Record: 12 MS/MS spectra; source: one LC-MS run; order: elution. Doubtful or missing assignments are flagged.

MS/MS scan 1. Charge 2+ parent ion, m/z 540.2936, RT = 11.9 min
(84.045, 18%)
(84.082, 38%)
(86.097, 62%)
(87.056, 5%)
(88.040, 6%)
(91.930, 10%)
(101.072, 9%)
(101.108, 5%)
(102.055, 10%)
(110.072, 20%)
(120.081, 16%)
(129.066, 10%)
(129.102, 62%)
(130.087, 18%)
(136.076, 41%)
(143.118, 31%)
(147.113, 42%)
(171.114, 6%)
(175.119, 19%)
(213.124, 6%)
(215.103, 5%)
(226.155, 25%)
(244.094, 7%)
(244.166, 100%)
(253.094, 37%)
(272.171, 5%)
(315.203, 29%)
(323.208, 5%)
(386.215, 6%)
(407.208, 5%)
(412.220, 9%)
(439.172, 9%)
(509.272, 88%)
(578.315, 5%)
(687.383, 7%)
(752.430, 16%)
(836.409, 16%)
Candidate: (ac)-AVDPPKADPK 90%
Modified residues: acetylation on the N-terminus; Calculated mass: 1078.5659 Da; Explained intensity: 54%; Residues whose order the peaks leave open: A1-V2, P4-D8
Marked peaks: 84.08 = imm(K-17), 88.04 = imm(D), 101.11 = imm(K), 129.10 = y1-18, 130.09 = y1-17, 147.11 = y1, 213.12 = b2, 226.16 = y2-18, 244.17 = y2, 323.21 = internal PPK, 412.22 = y4-18, 509.27 = internal PPKAD, 752.43 = y7, 836.41 = b8

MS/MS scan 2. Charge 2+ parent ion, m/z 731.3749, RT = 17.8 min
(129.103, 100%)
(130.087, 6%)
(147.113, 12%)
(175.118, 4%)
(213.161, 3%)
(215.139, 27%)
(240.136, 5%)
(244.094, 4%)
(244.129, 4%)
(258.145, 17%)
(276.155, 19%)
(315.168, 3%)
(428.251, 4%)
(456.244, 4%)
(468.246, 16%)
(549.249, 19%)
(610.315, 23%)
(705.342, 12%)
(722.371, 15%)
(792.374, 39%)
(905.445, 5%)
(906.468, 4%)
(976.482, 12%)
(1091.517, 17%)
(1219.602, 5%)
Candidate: EIKDAISGVGTDEK 99%
Modified residues: none; Calculated mass: 1460.7359 Da; Explained intensity: 94%; Residues whose order the peaks leave open: E1-I2, G8-V9, G10-D12
Marked peaks: 129.10 = y1-18, 130.09 = y1-17, 147.11 = y1, 215.14 = a2, 244.13 = internal KD, 258.15 = y2-18, 276.16 = y2, 315.17 = internal KDA, 428.25 = internal IKDA, 468.25 = b4-18, 549.25 = y5, 610.32 = y12(2+), 705.34 = y7, 722.37 = prec-18(2+), 792.37 = y8, 905.45 = y9, 976.48 = y10, 1091.52 = y11, 1219.60 = y12

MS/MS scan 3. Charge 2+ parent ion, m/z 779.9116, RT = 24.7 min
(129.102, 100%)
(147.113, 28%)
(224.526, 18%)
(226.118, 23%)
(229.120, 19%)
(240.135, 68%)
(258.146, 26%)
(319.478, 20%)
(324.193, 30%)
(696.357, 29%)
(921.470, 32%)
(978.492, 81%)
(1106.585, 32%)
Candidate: (pyro)-QLVEKGPQYGTVEK 90%
Modified residues: cyclisation to pyroglutamate on the N-terminus; Calculated mass: 1557.8039 Da; Explained intensity: 79%; Residues whose order the peaks leave open: Q1-V3, P7-Q8, Y9-E13
Marked peaks: 129.10 = y1-18, 147.11 = y1, 226.12 = internal PQ, 229.12 = internal VE, 258.15 = y2-18, 324.19 = b3, 696.36 = y6, 921.47 = y8, 978.49 = y9, 1106.59 = y10

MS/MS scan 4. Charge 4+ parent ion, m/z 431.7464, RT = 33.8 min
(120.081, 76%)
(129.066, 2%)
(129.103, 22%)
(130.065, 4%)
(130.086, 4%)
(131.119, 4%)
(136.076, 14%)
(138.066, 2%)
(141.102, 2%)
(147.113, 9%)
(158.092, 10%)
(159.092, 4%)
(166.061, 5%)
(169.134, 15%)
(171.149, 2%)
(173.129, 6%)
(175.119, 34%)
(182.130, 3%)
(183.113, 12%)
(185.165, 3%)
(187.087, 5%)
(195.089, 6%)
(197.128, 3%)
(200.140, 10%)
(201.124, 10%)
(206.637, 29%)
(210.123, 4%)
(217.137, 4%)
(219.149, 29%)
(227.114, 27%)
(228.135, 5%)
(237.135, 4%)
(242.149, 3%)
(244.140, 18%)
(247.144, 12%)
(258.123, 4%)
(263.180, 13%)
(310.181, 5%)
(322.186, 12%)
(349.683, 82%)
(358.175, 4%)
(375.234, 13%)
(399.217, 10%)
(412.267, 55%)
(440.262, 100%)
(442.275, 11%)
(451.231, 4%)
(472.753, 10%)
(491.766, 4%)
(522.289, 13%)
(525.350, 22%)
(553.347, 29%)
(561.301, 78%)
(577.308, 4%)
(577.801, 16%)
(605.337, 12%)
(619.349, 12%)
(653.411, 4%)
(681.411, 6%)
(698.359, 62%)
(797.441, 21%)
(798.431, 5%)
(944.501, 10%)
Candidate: SRPVLQVFVHGESLR 99%
Modified residues: none; Calculated mass: 1722.9529 Da; Explained intensity: 80%; Residues whose order the peaks leave open: S1-R2, P3-V4, G11-E12, S13-L14
Marked peaks: 120.08 = imm(F), 158.09 = y1-17, 169.13 = internal PV-28, 173.13 = internal SL-28, 175.12 = y1, 183.11 = internal SL-18, 195.09 = internal HG, 197.13 = internal PV, 200.14 = internal QV-28, 201.12 = internal SL, 219.15 = internal VF-28, 227.11 = b2-17, 228.14 = internal QV, 237.14 = internal VH, 242.15 = internal LQ, 244.14 = b2, 247.14 = internal VF, 349.68 = y6(2+), 375.23 = y3, 399.22 = y7(2+), 412.27 = a4, 440.26 = b4, 472.75 = y8(2+), 522.29 = y9(2+), 525.35 = a5, 553.35 = b5, 561.30 = y5, 577.31 = y10-18(2+), 577.80 = y10-17(2+), 653.41 = a6, 681.41 = b6, 698.36 = y6, 797.44 = y7, 944.50 = y8

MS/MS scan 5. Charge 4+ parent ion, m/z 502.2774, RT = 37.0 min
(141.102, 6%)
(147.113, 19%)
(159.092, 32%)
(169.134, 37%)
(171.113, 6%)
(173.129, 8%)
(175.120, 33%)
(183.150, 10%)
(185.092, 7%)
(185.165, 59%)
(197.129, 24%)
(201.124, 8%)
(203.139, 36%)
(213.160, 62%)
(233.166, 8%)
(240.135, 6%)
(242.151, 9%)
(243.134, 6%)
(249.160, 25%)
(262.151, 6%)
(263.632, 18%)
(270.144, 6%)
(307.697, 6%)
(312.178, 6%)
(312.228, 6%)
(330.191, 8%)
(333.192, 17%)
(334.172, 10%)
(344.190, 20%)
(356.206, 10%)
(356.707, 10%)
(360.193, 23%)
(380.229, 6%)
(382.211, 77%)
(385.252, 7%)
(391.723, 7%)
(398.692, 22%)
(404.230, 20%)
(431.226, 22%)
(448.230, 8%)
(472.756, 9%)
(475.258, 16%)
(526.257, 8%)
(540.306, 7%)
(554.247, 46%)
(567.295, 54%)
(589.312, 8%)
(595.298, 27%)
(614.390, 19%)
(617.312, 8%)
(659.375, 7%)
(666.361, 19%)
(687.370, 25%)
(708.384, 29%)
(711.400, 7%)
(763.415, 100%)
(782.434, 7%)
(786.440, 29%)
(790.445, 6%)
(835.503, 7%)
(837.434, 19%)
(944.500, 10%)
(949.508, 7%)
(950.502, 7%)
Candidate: HRVFFVYIGGESPLKEK 90%
Modified residues: none; Calculated mass: 2005.0785 Da; Explained intensity: 15%; Residues whose order the peaks leave open: H1-F4, G9-S12, P13-E16
Marked peaks: 147.11 = y1, 307.70 = y5(2+), 344.19 = b5(2+), 472.76 = y9(2+), 475.26 = b7(2+), 540.31 = b4, 614.39 = y5, 659.38 = a5, 687.37 = b5, 786.44 = b6, 944.50 = y9, 949.51 = b7

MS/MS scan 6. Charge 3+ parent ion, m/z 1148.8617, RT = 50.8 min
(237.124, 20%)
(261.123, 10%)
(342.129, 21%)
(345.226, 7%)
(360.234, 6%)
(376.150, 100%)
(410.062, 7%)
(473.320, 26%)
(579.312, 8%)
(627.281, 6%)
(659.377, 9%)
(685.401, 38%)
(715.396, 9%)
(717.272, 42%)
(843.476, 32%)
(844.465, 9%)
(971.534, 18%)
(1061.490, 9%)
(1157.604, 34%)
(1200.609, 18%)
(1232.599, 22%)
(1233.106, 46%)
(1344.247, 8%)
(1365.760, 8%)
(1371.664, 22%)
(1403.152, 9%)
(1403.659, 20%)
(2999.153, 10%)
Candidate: YTPYDPEDPGQETNVSM(ox)SFIWQSAPDIGRK 90%
Modified residues: oxidation on M17; Calculated mass: 3443.5616 Da; Explained intensity: 80%; Residues whose order the peaks leave open: Y1-D5, P6-D8, P9-I20, S23-A24, P25-D26, G28-K30
Marked peaks: 237.12 = a2, 342.13 = internal DPE, 360.23 = y3, 376.15 = internal PYD, 473.32 = y4, 579.31 = y10(2+), 685.40 = y6, 717.27 = internal PYDPED, 843.48 = y8, 971.53 = y9, 1157.60 = y10, 1200.61 = y22-64(2+), 1232.60 = y22(2+), 1233.11 = y22(2+)+i, 1403.15 = y25(2+), 1403.66 = y25(2+)+i

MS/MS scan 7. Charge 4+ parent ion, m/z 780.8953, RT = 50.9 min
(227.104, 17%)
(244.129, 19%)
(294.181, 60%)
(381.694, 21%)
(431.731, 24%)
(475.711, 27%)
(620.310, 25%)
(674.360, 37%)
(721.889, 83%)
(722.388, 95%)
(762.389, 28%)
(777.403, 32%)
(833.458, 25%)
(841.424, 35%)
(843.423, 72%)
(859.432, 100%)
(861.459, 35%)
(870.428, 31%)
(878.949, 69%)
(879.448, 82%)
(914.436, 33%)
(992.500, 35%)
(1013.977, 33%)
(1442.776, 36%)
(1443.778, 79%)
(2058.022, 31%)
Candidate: DKNHPAVVMWSVANEPSSALKPAAYYFK 90%
Modified residues: none; Calculated mass: 3119.5539 Da; Explained intensity: 74%; Residues whose order the peaks leave open: D1-K2, N3-V7, W10-V12, N14-E15, P16-K21, P22-A24, F27-K28
Marked peaks: 227.10 = b2-17, 244.13 = b2, 294.18 = y2, 381.69 = b7(2+), 620.31 = y4, 721.89 = y13(2+), 722.39 = y13(2+)+i, 762.39 = b7, 777.40 = y14-18(2+), 833.46 = a8, 843.42 = y15(2+), 859.43 = y7, 861.46 = b8, 870.43 = y16-17(2+), 878.95 = y16(2+), 879.45 = y16(2+)+i, 992.50 = b9, 1442.78 = y13

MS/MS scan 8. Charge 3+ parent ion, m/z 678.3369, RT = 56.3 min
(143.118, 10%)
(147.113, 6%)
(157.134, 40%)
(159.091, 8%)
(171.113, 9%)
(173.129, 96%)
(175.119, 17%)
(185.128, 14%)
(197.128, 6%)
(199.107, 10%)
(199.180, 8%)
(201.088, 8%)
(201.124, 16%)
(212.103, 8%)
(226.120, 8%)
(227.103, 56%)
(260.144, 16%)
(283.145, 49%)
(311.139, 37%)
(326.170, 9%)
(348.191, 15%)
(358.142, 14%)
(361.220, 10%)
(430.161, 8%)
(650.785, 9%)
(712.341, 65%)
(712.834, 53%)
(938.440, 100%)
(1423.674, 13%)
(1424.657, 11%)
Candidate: SIFYVPEMKPSMFDVSR 90%
Modified residues: none; Calculated mass: 2031.9798 Da; Explained intensity: 73%; Residues whose order the peaks leave open: S1-I2, Y4-V5, P6-K9, P10-D14, V15-S16
Marked peaks: 173.13 = a2, 175.12 = y1, 197.13 = internal VP, 199.11 = internal PE-28, 201.12 = b2, 227.10 = internal PE, 260.14 = internal MK, 283.15 = internal FY-28, 311.14 = internal FY, 326.17 = internal VPE, 348.19 = b3, 358.14 = internal PEM, 361.22 = y3, 712.34 = y12(2+), 938.44 = y8, 1423.67 = y12

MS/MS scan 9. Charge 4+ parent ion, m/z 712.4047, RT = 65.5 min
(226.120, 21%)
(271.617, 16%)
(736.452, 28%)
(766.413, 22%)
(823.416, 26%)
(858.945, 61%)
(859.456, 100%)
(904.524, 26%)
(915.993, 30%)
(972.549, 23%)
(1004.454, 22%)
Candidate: LRPGLAAGPALIANGDELVAAVWPYRR 60%
Marked peaks: 226.12 = internal AGP, 736.45 = b8, 766.41 = y13(2+), 823.42 = y14(2+), 858.95 = y15(2+), 859.46 = y6-17, 904.52 = b10

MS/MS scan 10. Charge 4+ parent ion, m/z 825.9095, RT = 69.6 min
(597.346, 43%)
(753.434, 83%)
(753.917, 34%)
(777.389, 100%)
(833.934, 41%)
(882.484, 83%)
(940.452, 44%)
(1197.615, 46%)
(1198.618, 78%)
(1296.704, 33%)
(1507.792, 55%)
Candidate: TGNKYNVYPTYDFAC(cam)PIVDSIEGVTHALR 90%
Modified residues: carbamidomethylation on C15; Calculated mass: 3299.5921 Da; Explained intensity: 79%; Residues whose order the peaks leave open: T1-V7, P9-A14, P16-I17, D19-I21, G23-V24, T25-R29
Marked peaks: 597.35 = y5, 753.43 = y7, 753.92 = y14(2+), 777.39 = b7, 833.93 = y15(2+), 882.48 = y8, 940.45 = b8, 1197.62 = y11, 1296.70 = y12

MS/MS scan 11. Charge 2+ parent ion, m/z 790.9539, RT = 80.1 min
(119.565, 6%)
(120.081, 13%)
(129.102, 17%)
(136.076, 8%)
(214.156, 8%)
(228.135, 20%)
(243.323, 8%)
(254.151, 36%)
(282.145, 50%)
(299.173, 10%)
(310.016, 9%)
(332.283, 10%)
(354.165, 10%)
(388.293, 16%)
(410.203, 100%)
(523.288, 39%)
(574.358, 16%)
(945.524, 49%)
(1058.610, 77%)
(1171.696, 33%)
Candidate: (pyro)-QAVQILEELADKLK 90%
Modified residues: cyclisation to pyroglutamate on the N-terminus; Calculated mass: 1579.8821 Da; Explained intensity: 86%; Residues whose order the peaks leave open: Q1-V3, E7-L9, A10-D11, K12-K14
Marked peaks: 129.10 = y1-18, 228.14 = internal VQ, 254.15 = a3, 282.15 = b3, 299.17 = internal AVQ, 388.29 = y3, 410.20 = b4, 523.29 = b5, 574.36 = y5, 945.52 = y8, 1058.61 = y9, 1171.70 = y10

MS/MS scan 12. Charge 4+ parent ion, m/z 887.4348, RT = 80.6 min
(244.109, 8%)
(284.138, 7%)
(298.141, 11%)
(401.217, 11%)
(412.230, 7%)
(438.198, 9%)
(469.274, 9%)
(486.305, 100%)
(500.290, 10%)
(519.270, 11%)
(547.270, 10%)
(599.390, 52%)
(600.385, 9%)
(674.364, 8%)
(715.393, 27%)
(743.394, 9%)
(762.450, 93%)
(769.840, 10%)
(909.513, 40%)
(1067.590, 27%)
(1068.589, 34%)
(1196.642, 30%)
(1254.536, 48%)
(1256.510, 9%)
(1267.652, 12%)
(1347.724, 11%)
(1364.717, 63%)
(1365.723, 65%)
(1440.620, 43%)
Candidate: KPWMTFC(cam)SSEWPVFGVGWPAEGTFYLPTIR 90%
Modified residues: carbamidomethylation on C7; Calculated mass: 3545.6941 Da; Explained intensity: 87%; Residues whose order the peaks leave open: K1-W3, M4-E10, P12-W18, G22-T23, P27-R30
Marked peaks: 244.11 = internal GW, 284.14 = internal PW, 298.14 = internal PAE, 401.22 = internal PVFG, 412.23 = b3, 469.27 = y4-17, 486.31 = y4, 500.29 = internal PVFGV, 599.39 = y5, 674.36 = y12-17(2+), 762.45 = y6, 909.51 = y7, 1067.59 = y9, 1068.59 = y9+i, 1196.64 = y10, 1254.54 = b10, 1267.65 = y11, 1364.72 = y12, 1365.72 = y12+i, 1440.62 = b11

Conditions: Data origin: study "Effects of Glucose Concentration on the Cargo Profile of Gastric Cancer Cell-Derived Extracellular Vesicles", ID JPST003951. Sample from Mus musculus. The study asks how glucose availability shapes the cargo of extracellular vesicles released by gastric cancer cells. GAN-KP mouse gastric cancer cells were cultured in normal glucose, high glucose or long-term high glucose (a model of chronic diabetes), and EVs from the conditioned media were profiled by proteomics and transcriptomics. Recorded for this sample: strain: GAN-KP gastric cancer cells; material: extracellular vesicles from conditioned medium. Peptides were generated by digestion with trypsin. Instrument of acquisition: Q Exactive.